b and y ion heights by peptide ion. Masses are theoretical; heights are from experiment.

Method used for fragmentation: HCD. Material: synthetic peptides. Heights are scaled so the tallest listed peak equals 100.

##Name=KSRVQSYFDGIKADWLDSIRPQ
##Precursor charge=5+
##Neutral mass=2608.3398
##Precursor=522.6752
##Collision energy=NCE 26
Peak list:
m/z 594.637; i 100; annotation b15 3+
m/z 715.373; i 90; annotation y6
m/z 600.346; i 51; annotation y5
m/z 400.230; i 42; annotation y3
m/z 513.314; i 28; annotation y4
m/z 532.611; i 25; annotation b14 3+
m/z 641.333; i 25; annotation b11 2+
m/z 670.674; i 22; annotation b17 3+
m/z 671.002; i 20; annotation y17 3+
m/z 798.412; i 14; annotation b14 2+
m/z 556.280; i 14; annotation b9 2+
m/z 632.332; i 12; annotation b16 3+
m/z 244.129; i 11; annotation y2
m/z 584.791; i 11; annotation b10 2+
m/z 425.233; i 10; annotation b7 2+
m/z 789.413; i 10; annotation b20 3+
m/z 538.614; i 9; annotation y14 3+
m/z 300.677; i 8; annotation y5 2+
m/z 498.767; i 8; annotation b8 2+
m/z 891.452; i 7; annotation b15 2+
m/z 705.380; i 6; annotation b12 2+
m/z 740.899; i 5; annotation b13 2+
m/z 147.076; i 4; annotation y1
m/z 494.268; i 4; annotation b13 3+
m/z 699.685; i 4; annotation b18 3+
m/z 358.190; i 3; annotation y6 2+
m/z 257.161; i 3; annotation y4 2+
m/z 828.457; i 2; annotation y7
m/z 849.458; i 1; annotation b7
m/z 343.701; i 1; annotation b6 2+

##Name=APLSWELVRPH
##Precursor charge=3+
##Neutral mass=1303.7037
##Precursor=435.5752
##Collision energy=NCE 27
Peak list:
m/z 512.272; i 100; annotation y8 2+
m/z 508.299; i 77; annotation y4
m/z 750.426; i 75; annotation y6
m/z 568.814; i 73; annotation y9 2+
m/z 621.383; i 70; annotation y5
m/z 468.756; i 45; annotation y7 2+
m/z 617.341; i 41; annotation y10 2+
m/z 169.097; i 40; annotation b2
m/z 409.231; i 39; annotation y3
m/z 156.077; i 31; annotation y1
m/z 253.130; i 27; annotation y2
m/z 1023.537; i 25; annotation y8
m/z 936.505; i 22; annotation y7
m/z 311.195; i 12; annotation y5 2+
m/z 375.716; i 6; annotation y6 2+
m/z 684.335; i 5; annotation b6
m/z 282.181; i 4; annotation b3
m/z 555.293; i 3; annotation b5
m/z 254.653; i 3; annotation y4 2+

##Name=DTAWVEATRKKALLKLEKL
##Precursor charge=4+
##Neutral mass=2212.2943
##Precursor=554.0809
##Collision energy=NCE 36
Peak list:
m/z 580.708; i 100; annotation y15 3+
m/z 642.735; i 79; annotation y16 3+
m/z 666.414; i 76; annotation y17 3+
m/z 217.082; i 75; annotation b2
m/z 821.025; i 67; annotation y14 2+
m/z 870.559; i 59; annotation y15 2+
m/z 547.686; i 35; annotation y14 3+
m/z 260.197; i 32; annotation y2
m/z 756.503; i 27; annotation y13 2+
m/z 132.102; i 15; annotation y1
m/z 502.324; i 13; annotation y4
m/z 630.419; i 12; annotation y5
m/z 389.239; i 10; annotation y3
m/z 504.671; i 9; annotation y13 3+
m/z 743.503; i 8; annotation y6
m/z 288.119; i 7; annotation b3
m/z 720.985; i 6; annotation y12 2+
m/z 927.624; i 6; annotation y8
m/z 474.198; i 5; annotation b4
m/z 528.363; i 5; annotation y9 2+
m/z 571.333; i 4; annotation b15 3+
m/z 856.587; i 3; annotation y7
m/z 694.741; i 3; annotation b18 3+
m/z 464.315; i 2; annotation y8 2+
m/z 315.713; i 2; annotation y5 2+
m/z 428.797; i 2; annotation y7 2+
m/z 963.599; i 1; annotation y16 2+
m/z 700.096; i 1; annotation y18 3+
m/z 480.992; i 1; annotation y12 3+
m/z 573.267; i 1; annotation b5

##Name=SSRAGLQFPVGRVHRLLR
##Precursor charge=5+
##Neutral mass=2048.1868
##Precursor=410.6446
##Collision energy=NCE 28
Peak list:
m/z 401.591; i 100; annotation y10 3+
m/z 450.614; i 67; annotation y11 3+
m/z 493.300; i 30; annotation y12 3+
m/z 459.231; i 17; annotation b5
m/z 572.315; i 12; annotation b6
m/z 700.374; i 9; annotation b7
m/z 601.883; i 8; annotation y10 2+
m/z 175.119; i 4; annotation y1
m/z 369.240; i 4; annotation y9 3+
m/z 350.690; i 3; annotation b7 2+
m/z 424.225; i 3; annotation b8 2+
m/z 286.661; i 2; annotation b6 2+
m/z 331.172; i 2; annotation b3
m/z 553.357; i 2; annotation y9 2+
m/z 530.995; i 2; annotation y13 3+
m/z 503.823; i 2; annotation y8 2+
m/z 402.210; i 1; annotation b4
m/z 336.218; i 1; annotation y8 3+
m/z 550.002; i 1; annotation y14 3+
m/z 175.071; i 1; annotation b2
m/z 401.287; i 1; annotation y3
m/z 573.681; i 1; annotation y15 3+
m/z 675.417; i 1; annotation y11 2+
m/z 288.203; i 1; annotation y2
m/z 847.442; i 1; annotation b8
m/z 347.727; i 1; annotation y5 2+
m/z 279.198; i 1; annotation y4 2+
m/z 397.261; i 1; annotation y6 2+
m/z 166.090; i 1; annotation b3 2+